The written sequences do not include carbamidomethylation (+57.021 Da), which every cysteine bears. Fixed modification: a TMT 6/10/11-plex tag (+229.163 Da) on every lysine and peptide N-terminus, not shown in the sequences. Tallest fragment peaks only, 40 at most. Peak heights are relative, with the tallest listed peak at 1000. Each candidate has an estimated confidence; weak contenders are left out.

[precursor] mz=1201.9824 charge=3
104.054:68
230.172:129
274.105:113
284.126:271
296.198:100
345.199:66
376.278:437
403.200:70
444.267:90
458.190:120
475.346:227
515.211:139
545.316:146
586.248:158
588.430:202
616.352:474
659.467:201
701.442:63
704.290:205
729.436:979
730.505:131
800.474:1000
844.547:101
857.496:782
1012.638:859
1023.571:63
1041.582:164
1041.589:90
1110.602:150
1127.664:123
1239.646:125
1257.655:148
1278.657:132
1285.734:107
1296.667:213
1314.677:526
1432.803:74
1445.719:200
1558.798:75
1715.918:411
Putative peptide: DVTAIAGPSSEGMLVTLP(+15.99)ADFSADPANAALVK picked at isotope +1 (fairly high, 85%); DVTAIAGPSSEGM(+15.99)LVTLPADFSADPANAALVK picked at isotope +1 (very low, 5%)
Formula: C153[13C]8H262N36[15N]2O52S
Theoretical neutral mass: 3601.8955 Da
Protein: ABC-type transporter, periplasmic component: HAAT family (livK1, Q0K8G3)
Residues: 257-288
Organism: Cupriavidus necator
Observed mass: 3602.925 Da (M+1 peak)
Residues whose order the peaks leave open: P8-S9, S10-E11, V15-D20, S22-A23, P25-A26
Peak identities for the leading candidate: y(1) (376.278), y(2) (475.346), y(3) (588.430), y(4) (659.467), y(5) (730.505), y(6) (844.547), y(8) (1012.638), y(9) (1127.664), y(11) (1285.734), y(12) (1432.803), b(1) (345.199), b(2) (444.267), b(3) (545.316), b(4) (616.352), b(5) (729.436), b(6) (800.474), b(7) (857.496), b(9) (1041.582), b(11) (1257.655), b(12) (1314.677), b(13) (1445.719), b(14) (1558.798), b(9)-H2O (1023.571), b(10)-H2O (1110.602), b(11)-H2O (1239.646), b(12)-H2O (1296.667), a(5) (701.442), int SEG (274.105), int ADP (284.126), int PSSEG (458.190), immonium M (104.054), intact tag (230.172)

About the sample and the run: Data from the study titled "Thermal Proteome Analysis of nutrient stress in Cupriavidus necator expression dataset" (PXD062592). Species sampled: Cupriavidus necator H16. Sample details: strain: H16; material: cells. The digest was prepared with trypsin. Instrument = Q Exactive. These are deconvoluted peaks, so an ion of higher charge, the precursor included, can appear at its 1+ m/z.